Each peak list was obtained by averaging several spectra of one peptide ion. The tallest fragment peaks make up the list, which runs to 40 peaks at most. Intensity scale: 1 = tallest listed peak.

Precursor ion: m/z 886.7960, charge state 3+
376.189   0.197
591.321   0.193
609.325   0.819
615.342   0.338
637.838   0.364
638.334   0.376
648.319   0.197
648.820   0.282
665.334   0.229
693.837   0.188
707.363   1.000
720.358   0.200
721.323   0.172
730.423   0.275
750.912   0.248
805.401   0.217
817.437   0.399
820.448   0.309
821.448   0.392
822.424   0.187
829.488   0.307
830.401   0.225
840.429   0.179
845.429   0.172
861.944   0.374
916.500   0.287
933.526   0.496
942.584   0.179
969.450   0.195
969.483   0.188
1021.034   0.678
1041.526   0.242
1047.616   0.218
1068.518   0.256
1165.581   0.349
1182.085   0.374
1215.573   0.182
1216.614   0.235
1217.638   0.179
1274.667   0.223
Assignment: NLPSSDIIESASVAGPGFVNITLSNR (90%)
Formula: C115H188N32O40; Theoretical neutral mass: 2657.3661 Da; Backbone bonds with an ion: 7 of 25
Ion assignments: y3 376.189, y11 2+ 609.325, y12 2+ 637.838, y12 2+ isotope 638.334, y7 817.437, b8-H2O 822.424, b8 840.429, y17 2+ 845.429, y8 916.500, b9 969.483, y11 1217.638, y12 1274.667

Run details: Sampled organism(s): Zea mays. Tandem mass spectra were obtained by CID.